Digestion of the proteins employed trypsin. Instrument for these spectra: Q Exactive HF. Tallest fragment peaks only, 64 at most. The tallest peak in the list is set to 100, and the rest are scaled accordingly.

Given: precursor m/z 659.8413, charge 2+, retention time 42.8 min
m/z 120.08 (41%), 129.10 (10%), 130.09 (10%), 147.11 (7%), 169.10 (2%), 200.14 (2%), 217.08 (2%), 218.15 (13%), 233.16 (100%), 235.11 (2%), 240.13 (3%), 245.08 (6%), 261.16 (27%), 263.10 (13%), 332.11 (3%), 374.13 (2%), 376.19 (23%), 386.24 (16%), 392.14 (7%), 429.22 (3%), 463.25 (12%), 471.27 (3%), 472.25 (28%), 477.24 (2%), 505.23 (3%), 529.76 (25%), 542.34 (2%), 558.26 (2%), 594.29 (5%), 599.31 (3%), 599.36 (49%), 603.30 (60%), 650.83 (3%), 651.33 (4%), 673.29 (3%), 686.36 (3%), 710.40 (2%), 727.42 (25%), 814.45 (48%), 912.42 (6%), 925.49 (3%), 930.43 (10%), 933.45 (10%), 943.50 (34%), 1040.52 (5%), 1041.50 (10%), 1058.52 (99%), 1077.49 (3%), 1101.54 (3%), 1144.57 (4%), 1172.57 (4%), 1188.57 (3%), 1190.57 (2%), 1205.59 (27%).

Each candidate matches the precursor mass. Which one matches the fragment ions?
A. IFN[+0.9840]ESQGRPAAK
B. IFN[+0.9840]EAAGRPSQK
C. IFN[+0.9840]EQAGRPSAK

Best fit: A

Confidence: 99%
Fragment annotation:
m/z 120.08: Imm-F
m/z 129.10: y1-18
m/z 130.09: y1-17
m/z 147.11: y1
m/z 169.10: internal PA
m/z 200.14: y2-18
m/z 217.08: internal ES
m/z 218.15: y2
m/z 233.16: a2
m/z 235.11: internal FN[+0.9840]-28
m/z 240.13: internal PAA
m/z 245.08: internal N[+0.9840]E
m/z 261.16: b2
m/z 263.10: internal FN[+0.9840]
m/z 332.11: internal N[+0.9840]ES
m/z 374.13: internal FN[+0.9840]E-18
m/z 376.19: b3
m/z 386.24: y4
m/z 392.14: internal FN[+0.9840]E
m/z 429.22: internal SQGR
m/z 463.25: y9-18^2
m/z 472.25: y9^2
m/z 477.24: a4
m/z 505.23: b4
m/z 529.76: y10^2
m/z 542.34: y5
m/z 594.29: y11-18^2
m/z 599.36: y6
m/z 603.30: y11^2
m/z 650.83: p-18^2
m/z 651.33: p-17^2
m/z 710.40: y7-17
m/z 727.42: y7
m/z 814.45: y8
m/z 925.49: y9-18
m/z 933.45: b8
m/z 943.50: y9
m/z 1040.52: y10-18
m/z 1041.50: y10-17
m/z 1058.52: y10
m/z 1101.54: b10
m/z 1144.57: a11
m/z 1172.57: b11
m/z 1188.57: y11-17
m/z 1205.59: y11